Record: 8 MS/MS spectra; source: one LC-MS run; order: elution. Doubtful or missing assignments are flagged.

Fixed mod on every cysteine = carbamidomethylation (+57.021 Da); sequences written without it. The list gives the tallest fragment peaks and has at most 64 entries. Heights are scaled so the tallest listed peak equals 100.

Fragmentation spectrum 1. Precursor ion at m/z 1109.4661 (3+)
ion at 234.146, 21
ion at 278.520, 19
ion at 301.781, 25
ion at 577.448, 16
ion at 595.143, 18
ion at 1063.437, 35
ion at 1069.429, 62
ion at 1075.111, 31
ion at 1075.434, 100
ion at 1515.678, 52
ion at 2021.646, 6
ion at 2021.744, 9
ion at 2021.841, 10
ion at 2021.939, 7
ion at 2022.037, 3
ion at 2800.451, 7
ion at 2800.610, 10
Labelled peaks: no assignments
Leading candidate: unassigned

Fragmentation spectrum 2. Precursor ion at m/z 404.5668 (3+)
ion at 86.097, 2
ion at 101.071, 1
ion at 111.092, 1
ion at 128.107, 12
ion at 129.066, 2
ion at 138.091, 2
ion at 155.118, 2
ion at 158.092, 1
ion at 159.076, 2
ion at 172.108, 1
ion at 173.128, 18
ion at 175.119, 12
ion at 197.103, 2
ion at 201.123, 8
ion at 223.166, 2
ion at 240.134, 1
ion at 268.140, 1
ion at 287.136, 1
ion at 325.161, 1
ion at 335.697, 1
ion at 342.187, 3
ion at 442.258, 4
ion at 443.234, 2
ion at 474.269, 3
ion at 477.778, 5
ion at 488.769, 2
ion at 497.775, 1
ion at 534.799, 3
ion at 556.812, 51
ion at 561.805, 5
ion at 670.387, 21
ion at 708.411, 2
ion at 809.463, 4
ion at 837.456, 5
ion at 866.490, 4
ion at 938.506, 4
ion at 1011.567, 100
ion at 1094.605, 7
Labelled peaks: no assignments
Leading candidate: unidentified

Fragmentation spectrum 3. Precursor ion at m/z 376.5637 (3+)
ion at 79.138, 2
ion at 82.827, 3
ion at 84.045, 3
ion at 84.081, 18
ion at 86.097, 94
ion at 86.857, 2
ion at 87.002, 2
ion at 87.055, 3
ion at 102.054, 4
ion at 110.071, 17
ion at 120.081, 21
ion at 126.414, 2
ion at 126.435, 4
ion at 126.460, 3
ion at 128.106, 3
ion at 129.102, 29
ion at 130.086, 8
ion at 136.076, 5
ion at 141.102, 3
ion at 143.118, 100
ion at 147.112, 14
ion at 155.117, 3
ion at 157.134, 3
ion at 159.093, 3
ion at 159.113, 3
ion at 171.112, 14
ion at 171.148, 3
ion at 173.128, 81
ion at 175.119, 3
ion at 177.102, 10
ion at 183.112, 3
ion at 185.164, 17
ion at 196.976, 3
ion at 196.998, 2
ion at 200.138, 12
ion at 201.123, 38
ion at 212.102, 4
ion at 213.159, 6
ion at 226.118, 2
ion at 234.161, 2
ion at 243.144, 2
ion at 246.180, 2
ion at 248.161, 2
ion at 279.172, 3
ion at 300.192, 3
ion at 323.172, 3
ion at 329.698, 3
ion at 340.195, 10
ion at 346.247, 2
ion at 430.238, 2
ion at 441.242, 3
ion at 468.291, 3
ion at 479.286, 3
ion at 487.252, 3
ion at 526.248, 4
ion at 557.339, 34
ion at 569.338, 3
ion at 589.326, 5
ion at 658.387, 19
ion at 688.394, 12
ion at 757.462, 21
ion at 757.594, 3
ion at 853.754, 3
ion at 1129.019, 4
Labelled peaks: no assignments
Leading candidate: not identified

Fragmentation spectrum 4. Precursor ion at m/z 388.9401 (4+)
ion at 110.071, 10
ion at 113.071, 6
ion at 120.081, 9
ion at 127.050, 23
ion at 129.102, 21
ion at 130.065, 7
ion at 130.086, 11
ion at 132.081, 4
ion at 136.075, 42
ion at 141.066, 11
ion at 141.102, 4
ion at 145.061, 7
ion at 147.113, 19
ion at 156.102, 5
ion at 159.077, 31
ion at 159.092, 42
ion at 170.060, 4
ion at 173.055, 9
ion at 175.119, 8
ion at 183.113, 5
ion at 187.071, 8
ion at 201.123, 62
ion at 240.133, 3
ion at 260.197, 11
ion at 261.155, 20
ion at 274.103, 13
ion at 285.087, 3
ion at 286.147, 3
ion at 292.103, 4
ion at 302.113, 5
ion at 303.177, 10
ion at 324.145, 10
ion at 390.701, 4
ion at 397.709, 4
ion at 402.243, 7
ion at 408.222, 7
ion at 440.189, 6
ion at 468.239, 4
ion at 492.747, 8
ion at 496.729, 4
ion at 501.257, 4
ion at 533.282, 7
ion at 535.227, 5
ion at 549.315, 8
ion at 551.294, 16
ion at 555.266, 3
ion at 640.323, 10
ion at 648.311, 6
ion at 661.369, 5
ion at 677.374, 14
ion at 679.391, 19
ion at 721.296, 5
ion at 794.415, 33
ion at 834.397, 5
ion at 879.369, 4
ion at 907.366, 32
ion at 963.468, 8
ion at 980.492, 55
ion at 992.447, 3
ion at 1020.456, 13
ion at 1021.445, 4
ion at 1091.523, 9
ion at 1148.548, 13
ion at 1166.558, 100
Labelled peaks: no assignments
Leading candidate: unknown

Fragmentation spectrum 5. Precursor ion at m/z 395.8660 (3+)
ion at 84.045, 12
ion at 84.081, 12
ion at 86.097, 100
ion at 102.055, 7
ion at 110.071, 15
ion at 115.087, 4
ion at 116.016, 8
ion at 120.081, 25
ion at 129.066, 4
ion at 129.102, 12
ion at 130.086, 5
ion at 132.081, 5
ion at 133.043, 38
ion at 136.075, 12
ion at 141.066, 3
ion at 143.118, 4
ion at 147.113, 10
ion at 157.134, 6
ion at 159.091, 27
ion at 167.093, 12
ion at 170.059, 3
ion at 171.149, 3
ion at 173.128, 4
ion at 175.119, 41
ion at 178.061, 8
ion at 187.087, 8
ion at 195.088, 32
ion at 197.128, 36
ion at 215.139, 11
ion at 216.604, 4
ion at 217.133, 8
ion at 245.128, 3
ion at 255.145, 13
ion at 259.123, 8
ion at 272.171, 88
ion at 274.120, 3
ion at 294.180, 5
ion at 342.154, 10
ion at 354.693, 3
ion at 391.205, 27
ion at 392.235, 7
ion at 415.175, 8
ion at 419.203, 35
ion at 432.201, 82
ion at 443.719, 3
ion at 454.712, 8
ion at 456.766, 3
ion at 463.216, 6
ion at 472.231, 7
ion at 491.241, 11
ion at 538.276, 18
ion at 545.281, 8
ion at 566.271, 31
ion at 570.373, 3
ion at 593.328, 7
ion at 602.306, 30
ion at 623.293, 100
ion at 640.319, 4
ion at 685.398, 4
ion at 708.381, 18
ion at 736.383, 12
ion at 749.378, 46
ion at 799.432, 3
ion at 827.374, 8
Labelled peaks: no assignments
Leading candidate: unidentified

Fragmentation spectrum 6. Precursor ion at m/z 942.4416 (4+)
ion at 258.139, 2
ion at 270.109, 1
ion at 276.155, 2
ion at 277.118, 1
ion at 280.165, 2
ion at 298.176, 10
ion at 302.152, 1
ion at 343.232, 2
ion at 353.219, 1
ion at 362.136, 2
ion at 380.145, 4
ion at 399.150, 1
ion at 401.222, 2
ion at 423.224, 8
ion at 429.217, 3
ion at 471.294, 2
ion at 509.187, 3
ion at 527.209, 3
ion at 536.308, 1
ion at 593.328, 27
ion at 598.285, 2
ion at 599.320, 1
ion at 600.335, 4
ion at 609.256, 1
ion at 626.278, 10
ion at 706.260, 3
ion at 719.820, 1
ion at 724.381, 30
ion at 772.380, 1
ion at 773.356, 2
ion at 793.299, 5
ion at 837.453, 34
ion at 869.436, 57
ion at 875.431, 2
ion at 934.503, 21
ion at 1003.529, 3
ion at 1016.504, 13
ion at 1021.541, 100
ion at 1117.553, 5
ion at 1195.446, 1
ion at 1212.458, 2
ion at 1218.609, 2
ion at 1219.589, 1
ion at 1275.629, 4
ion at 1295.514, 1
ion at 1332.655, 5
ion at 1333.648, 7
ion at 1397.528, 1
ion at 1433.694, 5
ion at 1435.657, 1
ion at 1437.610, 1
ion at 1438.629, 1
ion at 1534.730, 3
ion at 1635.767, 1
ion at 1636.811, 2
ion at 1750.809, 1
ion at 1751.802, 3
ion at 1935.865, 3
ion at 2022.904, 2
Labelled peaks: no assignments
Leading candidate: none found

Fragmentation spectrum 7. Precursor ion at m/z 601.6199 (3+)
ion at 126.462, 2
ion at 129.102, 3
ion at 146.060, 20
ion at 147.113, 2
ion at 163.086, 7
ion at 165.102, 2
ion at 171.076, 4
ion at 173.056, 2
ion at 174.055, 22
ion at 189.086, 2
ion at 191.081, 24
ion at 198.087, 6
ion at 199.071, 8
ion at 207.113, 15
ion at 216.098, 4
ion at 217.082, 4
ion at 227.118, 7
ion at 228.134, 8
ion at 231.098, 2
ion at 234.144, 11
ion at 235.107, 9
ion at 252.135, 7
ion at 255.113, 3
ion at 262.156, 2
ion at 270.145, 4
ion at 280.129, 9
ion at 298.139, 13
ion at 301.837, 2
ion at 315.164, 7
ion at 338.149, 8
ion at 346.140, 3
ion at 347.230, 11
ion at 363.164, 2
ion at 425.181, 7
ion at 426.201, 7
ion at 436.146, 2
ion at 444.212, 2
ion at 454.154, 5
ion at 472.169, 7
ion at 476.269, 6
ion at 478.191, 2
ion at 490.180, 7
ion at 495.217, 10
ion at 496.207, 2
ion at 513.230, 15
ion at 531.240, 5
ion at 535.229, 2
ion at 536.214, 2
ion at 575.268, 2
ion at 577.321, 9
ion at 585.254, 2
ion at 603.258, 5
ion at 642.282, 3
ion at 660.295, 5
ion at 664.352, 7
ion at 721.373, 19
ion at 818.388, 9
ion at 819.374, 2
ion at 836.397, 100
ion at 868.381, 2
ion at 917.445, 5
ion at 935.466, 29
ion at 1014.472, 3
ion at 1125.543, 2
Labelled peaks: no assignments
Leading candidate: unknown

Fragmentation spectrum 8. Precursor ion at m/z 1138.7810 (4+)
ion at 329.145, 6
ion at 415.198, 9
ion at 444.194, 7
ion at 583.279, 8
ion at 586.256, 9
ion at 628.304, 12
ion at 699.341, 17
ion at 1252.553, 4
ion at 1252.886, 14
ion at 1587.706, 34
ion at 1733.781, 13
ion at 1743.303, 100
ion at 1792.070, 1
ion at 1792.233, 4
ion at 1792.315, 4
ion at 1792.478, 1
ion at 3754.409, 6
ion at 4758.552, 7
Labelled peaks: no assignments
Leading candidate: unknown

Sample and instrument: The analysed material came from Sordaria macrospora. Sample conditions: strain: R19027 (wild type); genotype: wild type; genome: PRJNA391581; material: mycelium; time: 7 days; medium: BMM liquid medium; method: trypsin digestion, pH 8. Protease: trypsin.